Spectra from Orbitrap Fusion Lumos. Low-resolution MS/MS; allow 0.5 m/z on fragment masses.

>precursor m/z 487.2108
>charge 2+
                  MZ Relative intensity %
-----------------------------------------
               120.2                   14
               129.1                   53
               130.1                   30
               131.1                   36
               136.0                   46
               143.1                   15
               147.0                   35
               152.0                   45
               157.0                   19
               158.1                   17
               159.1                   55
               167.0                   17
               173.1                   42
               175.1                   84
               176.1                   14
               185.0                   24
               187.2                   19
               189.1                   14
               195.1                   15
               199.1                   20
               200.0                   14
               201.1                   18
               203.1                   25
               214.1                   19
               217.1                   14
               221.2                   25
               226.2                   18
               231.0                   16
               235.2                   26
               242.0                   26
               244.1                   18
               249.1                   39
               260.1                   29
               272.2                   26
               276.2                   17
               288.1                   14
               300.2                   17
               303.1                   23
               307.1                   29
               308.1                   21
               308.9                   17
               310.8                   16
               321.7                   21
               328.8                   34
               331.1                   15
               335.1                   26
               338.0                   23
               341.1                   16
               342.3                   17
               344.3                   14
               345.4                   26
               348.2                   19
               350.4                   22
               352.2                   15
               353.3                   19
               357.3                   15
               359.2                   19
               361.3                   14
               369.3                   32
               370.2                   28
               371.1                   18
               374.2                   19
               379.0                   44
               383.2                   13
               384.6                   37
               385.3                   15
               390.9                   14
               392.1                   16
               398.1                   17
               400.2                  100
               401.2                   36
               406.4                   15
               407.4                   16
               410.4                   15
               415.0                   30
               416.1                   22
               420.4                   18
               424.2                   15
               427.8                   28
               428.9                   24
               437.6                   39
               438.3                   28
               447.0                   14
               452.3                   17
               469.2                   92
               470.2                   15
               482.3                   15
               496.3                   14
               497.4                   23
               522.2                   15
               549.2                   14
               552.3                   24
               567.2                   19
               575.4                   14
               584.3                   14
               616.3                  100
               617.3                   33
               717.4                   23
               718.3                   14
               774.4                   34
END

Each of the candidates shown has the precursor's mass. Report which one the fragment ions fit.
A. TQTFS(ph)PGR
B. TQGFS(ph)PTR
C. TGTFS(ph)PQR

C. Matching b and y ions: 5 for A, 3 for B and 8 for C.

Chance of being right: 0.99
Fragment assignments: imm(F) = 120.2 | a2 = 131.1 | b2 = 159.1 | y1 = 175.1 | b3-H2O = 242.0 | b3 = 260.1 | y2 = 303.1 | y3 = 400.2 | y3 iso1 = 401.2 | y4-H3PO4 = 469.2 | y4-H3PO4 iso1 = 470.2 | y4 = 567.2 | y5-H3PO4 = 616.3 | y5-H3PO4 iso1 = 617.3 | y6-H3PO4 = 717.4 | y7-H3PO4 = 774.4